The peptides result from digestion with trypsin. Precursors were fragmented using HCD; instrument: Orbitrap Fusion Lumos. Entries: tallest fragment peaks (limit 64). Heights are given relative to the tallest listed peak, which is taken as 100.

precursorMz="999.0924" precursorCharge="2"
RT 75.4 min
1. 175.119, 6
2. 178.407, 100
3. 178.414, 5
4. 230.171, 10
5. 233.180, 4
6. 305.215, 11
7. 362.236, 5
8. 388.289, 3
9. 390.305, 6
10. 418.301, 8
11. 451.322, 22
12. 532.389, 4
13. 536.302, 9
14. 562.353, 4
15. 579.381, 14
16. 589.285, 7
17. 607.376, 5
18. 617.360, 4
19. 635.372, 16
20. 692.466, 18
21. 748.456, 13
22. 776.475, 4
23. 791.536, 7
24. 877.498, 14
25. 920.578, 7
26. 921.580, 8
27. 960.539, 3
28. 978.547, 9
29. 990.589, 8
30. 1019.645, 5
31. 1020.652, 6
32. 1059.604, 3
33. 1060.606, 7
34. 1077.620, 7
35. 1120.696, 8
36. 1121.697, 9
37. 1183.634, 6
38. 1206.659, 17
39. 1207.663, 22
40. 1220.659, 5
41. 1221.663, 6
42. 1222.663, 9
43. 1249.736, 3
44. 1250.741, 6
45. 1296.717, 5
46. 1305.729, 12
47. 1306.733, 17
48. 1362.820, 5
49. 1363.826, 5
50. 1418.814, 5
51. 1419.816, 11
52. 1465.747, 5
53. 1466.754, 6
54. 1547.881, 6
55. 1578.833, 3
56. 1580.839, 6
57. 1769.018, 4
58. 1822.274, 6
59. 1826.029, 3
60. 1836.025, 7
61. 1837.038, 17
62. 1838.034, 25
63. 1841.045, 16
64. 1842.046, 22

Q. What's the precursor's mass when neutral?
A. Mass (neutral) 1996.170 Da, computed as (m/z − 1.00728) × 2.

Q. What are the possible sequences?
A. (+304.21)-GSSVLETVEVLQK(+304.21)
Match probability: 0.99

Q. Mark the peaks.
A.
ion	m/z
b(9) isotope	1207.663
y(1)	451.322
y(3)	692.466
b(10) isotope	1306.733
b(9)	1206.659
b(4)	635.372
y(2)	579.381
b(6)	877.498
b(5)	748.456
b(10)	1305.729
whole tag	305.215
b(3)	536.302
b(7)	978.547
y(7) isotope	1121.697
y(5) isotope	921.580
parent-NH3^2+	990.589
y(7)	1120.696
y(5)	920.578
y(4)	791.536
b(8)	1077.620
y(6) isotope	1020.652
b(1)	362.236
b(11)	1418.814
y(9) isotope	1363.826
y(6)	1019.645
a(4)	607.376
y(9)	1362.820
y(2)-NH3	562.353
b(4)-H2O	617.360
y(8)	1249.736
b(7)-H2O	960.539
b(8)-H2O	1059.604

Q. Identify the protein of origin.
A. Uridine 5'-monophosphate synthase (UMPS, P11172), residues 129 to 141.

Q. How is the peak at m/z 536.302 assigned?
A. That's b(3) at m/z 536.302, in other words the first 3 residues (GSS), charge 1+.

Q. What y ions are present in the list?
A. y1, y2, y3, y4, y5, y6, y7, y8 and y9.

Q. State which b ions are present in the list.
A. b1, b3, b4, b5, b6, b7, b8, b9, b10 and b11.